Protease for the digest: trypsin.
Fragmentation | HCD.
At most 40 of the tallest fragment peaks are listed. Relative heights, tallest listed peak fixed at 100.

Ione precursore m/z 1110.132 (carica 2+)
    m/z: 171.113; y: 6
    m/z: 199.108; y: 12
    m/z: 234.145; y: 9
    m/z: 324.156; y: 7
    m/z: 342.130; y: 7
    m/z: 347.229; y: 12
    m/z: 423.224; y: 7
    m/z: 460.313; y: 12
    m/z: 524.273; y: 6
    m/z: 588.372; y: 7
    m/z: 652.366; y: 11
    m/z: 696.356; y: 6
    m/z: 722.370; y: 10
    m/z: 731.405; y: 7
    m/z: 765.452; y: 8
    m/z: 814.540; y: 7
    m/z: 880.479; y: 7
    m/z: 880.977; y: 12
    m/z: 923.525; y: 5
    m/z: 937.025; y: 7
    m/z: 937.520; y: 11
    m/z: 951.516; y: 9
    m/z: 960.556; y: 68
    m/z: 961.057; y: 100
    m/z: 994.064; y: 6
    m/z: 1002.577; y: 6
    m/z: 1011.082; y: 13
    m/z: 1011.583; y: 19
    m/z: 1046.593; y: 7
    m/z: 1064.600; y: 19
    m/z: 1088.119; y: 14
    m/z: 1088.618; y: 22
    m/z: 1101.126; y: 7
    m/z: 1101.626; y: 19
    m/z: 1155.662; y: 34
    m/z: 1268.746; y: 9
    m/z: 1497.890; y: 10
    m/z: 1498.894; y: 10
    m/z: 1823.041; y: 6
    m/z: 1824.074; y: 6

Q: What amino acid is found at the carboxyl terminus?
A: Lysine [K].

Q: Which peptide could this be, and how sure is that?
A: TPTPPEVTKIPEDILQLLSK
ID confidence: 0.99

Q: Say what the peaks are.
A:
171.113,a2
199.108,b2
234.145,y2
324.156,int(PPE)
342.130,int(PED)
347.229,y3
423.224,int(PPEV)
460.313,y4
524.273,int(PPEVT)
588.372,y5
652.366,int(PPEVTK)
696.356,int(PEDILQ)
722.370,b7
814.540,y7
880.479,b16(2+)
880.977,b16(2+)+i
923.525,a9
937.025,b17(2+)
937.520,b17(2+)+i
951.516,b9
960.556,y17(2+)
961.057,y17(2+)+i
1011.082,y18(2+)
1011.583,y18(2+)+i
1046.593,b10-H2O
1064.600,b10
1101.126,precursor-H2O(2+)
1101.626,precursor-NH3(2+)
1155.662,y10
1268.746,y11
1497.890,y13
1498.894,y13+i
1823.041,y16

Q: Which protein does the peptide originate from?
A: Spindle and kinetochore-associated protein 3 (SKA3, Q8IX90), residues 358 to 377.

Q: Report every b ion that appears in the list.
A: b2, b7, b9, b10, b16 and b17.